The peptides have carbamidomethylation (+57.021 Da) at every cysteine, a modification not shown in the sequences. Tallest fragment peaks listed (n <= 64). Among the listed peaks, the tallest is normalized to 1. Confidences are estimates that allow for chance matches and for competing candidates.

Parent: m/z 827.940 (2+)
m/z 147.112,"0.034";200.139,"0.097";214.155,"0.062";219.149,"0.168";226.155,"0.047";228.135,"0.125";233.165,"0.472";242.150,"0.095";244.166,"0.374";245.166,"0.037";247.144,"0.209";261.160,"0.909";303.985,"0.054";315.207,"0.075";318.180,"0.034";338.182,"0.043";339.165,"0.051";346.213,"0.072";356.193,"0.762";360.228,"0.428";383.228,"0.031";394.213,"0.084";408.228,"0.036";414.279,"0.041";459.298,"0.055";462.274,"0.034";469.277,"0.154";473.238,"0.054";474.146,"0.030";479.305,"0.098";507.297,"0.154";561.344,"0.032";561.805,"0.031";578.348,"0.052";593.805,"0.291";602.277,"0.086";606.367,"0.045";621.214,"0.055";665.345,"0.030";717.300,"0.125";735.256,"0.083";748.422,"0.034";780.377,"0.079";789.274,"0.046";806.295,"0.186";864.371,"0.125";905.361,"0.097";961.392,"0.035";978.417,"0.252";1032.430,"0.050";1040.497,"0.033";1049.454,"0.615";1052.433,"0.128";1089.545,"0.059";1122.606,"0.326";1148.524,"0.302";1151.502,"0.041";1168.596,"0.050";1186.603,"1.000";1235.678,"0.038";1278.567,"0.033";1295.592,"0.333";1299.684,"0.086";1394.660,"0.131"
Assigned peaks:
147.112  y1+ +K
748.422  y6+
1089.545  y9+ +PED
1186.603  y10+ +P
593.805  y10++
1299.684  y11+ +I
228.135  b2+ +NL
356.193  b3+ +Q
469.277  b4+ +I
1122.606  y10-CH4SO+
1168.596  y10-H2O+
561.805  y10-CH4SO++
338.182  b3-H2O+
339.165  b3-NH3+
200.139  a2+
665.345  int PPEDLI
Candidate peptides: {"NLQIPPEDLIDM(ox)LK": 0.90}
Molecular formula: C73H123N17O24S; Share of listed intensity explained: 32%; Backbone bonds with an ion: 6 of 13; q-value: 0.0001; From protein: Secretogranin-2 (SCG2, P20616); Order not shown by the fragments: N1-L2, P6-D8, L9-L13
Probable second peptide in the scan: FLVFVANFDENDPK, 2+, precursor 827.91. Ions: y2+ 244.166, b2+ 261.160, b3+ 360.228, y4+ 473.238, b4+ 507.297, y5+ 602.277, b5+ 606.367, y6+ 717.300, y7+ 864.371, y8+ 978.417, y9+ 1049.454, y10+ 1148.524, y11+ 1295.592, y12+ 1394.660

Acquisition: Sampled organism(s): Bos taurus. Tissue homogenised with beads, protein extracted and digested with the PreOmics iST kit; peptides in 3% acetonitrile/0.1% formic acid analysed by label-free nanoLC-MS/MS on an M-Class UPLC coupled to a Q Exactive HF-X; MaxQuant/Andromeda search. Sample conditions: material: hypothalamic arcuate nucleus. Proteolytic enzyme: trypsin. Peptide fragmentation: HCD.